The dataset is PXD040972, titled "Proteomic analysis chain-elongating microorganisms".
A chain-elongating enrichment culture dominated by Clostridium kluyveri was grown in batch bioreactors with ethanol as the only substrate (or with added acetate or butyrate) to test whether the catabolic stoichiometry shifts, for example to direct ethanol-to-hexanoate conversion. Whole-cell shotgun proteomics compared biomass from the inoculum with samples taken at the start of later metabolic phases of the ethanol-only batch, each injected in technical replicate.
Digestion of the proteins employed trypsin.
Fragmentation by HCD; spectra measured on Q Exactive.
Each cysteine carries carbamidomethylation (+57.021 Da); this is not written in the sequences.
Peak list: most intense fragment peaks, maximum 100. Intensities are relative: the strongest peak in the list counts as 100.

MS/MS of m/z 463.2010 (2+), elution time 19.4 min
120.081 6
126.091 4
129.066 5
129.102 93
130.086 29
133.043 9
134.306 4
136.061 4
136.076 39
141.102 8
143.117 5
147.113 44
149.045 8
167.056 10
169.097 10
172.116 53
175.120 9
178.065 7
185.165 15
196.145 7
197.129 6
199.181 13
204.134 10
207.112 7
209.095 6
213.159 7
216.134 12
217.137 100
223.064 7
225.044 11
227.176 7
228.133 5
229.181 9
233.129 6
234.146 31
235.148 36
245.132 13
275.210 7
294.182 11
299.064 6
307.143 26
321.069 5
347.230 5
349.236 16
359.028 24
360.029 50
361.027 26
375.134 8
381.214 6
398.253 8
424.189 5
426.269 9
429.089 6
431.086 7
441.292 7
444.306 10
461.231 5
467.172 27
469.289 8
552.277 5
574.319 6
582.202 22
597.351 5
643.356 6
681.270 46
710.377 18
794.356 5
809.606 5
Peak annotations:
mz,ion
147.113,y1 +K
307.143,y2 +C
467.172,y3 +C
582.202,y4 +D
681.270,y5 +V
794.356,y6 +I
245.132,b2 +MI
129.102,y1-H2O
130.086,y1-NH3
217.137,a2
375.134,int. VDC
133.043,Imm-C(cam)
Potential peptides:
#1 MIVDCCK [99%]
Monoisotopic mass: 924.3867 Da | Explained intensity: 40% | Bond coverage: 6 of 6 | Order taken from the database: none